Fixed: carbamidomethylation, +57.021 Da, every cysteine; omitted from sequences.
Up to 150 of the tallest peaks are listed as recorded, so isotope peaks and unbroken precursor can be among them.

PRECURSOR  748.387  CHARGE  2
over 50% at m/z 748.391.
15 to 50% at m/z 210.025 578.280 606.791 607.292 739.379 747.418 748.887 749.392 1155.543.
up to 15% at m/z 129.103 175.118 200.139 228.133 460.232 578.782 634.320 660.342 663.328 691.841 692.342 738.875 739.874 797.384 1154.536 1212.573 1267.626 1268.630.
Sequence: IGIGPSSSHTVGPMR
ID confidence: high, 99%
Backbone bonds with an ion: 7 of 14
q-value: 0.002
Precursor neutral mass: 1494.759 Da
Order not fixed by the main ion series: P5-H9, T10-V11, G12-M14
Fragment ions:
- y12^2+, 606.79
- y12^2+ isotope, 607.29
- precursor-H2O^2+, 739.38
- y11^2+, 578.28
- y11, 1155.54
- y14^2+, 691.84
- y4, 460.23
- internal-GIG, 228.13
- y13^2+, 663.33
- precursor-H2O^2+ isotope, 739.87
- y12, 1212.57
- y1, 175.12
- y11^2+ isotope, 578.78
- y14^2+ isotope, 692.34
- y6, 660.34

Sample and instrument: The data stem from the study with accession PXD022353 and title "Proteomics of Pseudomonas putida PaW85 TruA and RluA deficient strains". The sample analysed here came from Pseudomonas putida KT2440. Proteolysis: trypsin. Note that the instrument was LTQ Orbitrap XL.